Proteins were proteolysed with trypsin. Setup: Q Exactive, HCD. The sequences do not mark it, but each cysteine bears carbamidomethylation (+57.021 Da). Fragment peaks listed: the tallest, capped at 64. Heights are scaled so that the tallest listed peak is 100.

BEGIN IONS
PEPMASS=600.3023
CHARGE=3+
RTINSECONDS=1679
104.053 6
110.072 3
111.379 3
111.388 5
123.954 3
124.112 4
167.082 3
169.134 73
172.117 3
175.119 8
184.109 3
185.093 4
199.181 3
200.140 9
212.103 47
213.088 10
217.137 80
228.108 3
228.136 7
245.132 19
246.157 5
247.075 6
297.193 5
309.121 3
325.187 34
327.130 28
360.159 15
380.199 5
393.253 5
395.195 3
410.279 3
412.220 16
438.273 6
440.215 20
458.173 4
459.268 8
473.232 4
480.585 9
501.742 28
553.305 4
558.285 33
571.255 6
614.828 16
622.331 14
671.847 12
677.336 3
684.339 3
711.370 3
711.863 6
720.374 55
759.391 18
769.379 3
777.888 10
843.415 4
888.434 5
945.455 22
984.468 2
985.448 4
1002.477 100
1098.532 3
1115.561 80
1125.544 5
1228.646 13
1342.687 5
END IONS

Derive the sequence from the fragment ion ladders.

Given a precursor m/z of 600.3023 and a charge of 3+, the neutral mass equals 1797.885 Da.

The y series goes from the C-terminus, and its starting value is water plus a proton (19.018):
y1 175.119: +156.101 = R
y2 246.157: +71.038 = A
y4 459.268: +213.111 = a gap that fits G + R, or N + V (order open)
y5 622.331: +163.063 = Y
y6 759.391: +137.060 = H
y7 888.434: +129.043 = E
y8 945.455: +57.021 = G
y9 1002.477: +57.022 = G
y10 1115.561: +113.084 = L/I
y11 1228.646: +113.085 = L/I
y12 1342.687: +114.041 = N
Taking the last y ion from MH+ leaves 456.21 = a gap that this step does not resolve

b ladder, read from the N-terminal end, beginning with a proton (1.007):
b2 245.132: +244.125 = a gap that fits F + P, or L/I + M (order open)
b3 360.159: +115.027 = D
b5 571.255: +211.096 = a gap that fits N + P (order open)
b6 684.339: +113.084 = L/I

b 360.159 plus y 1342.687 differs from the neutral mass plus two protons by 97.05 = P

Combined: (244.125 Da)DPNLLGGEHY(213.111 Da)AR. These steps give only the mass of each gap. Any L could be I.

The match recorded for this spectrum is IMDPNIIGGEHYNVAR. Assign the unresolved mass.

IM weighs 244.125, for the gap of 244.125.
NV weighs 213.111, for the gap of 213.111.
Total: 1797.883 Da calculated, 1797.885 Da from the precursor.

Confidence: firm, 99%
Fragment assignments:
104.053,immonium M
110.072,immonium H
175.119,y1
184.109,int(PN-CO)
185.093,int(DP-CO)
200.140,int(NI-CO)
212.103,int(PN)
213.088,int(DP)
217.137,a2
228.136,int(NI)
245.132,b2
246.157,y2
247.075,int(MD)
325.187,int(PNI)
327.130,int(DPN)
360.159,b3
380.199,y6++
438.273,int(PNII)
440.215,int(DPNI)
458.173,int(MDPN)
459.268,y4
473.232,y8++
480.585,y13+++
501.742,y9++
558.285,y10++
571.255,b5
614.828,y11++
622.331,y5
671.847,y12++
684.339,b6
711.370,y13-H2O++
711.863,y13-NH3++
720.374,y13++
759.391,y6
769.379,y14-NH3++
777.888,y14++
843.415,y15++
888.434,y7
945.455,y8
984.468,y9-H2O
985.448,y9-NH3
1002.477,y9
1098.532,y10-NH3
1115.561,y10
1228.646,y11
1342.687,y12